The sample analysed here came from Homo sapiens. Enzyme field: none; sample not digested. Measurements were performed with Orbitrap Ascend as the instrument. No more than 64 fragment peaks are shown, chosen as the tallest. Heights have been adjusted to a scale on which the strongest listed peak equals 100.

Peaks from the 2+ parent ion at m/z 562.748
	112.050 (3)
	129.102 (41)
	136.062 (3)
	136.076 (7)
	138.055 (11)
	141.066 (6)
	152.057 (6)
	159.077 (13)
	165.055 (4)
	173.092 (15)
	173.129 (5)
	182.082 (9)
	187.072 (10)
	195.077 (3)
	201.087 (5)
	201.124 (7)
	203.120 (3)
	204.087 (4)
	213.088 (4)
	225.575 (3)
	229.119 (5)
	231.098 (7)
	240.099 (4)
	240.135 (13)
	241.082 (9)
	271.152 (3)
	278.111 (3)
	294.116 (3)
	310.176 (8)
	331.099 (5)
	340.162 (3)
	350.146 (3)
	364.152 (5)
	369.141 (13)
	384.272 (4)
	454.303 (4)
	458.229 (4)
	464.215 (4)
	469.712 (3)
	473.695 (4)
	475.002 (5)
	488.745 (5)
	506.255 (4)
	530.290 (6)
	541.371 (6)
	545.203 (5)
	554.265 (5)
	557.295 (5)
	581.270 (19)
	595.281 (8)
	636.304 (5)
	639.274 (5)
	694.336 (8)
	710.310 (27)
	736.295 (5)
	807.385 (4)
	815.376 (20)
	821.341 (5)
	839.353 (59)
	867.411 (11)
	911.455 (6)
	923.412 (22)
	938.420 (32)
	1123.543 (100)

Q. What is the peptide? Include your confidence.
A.
1) GEVEENERY - very high, 99%

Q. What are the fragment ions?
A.
- imm Y, 136.076
- a2, 159.077
- y1, 182.082
- b2, 187.072
- y7²⁺, 469.712
- y4, 581.270
- y5, 710.310
- y6-H2O, 821.341
- y6, 839.353
- y7, 938.420

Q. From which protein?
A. Synergin gamma (SYNRG, Q9UMZ2), residues 1119 to 1127.

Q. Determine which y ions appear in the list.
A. y1, y4, y5, y6 and y7.

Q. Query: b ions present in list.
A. b2.

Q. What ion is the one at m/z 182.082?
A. m/z 182.082 is labelled y1, which refers to the last residue (Y), charge 1+.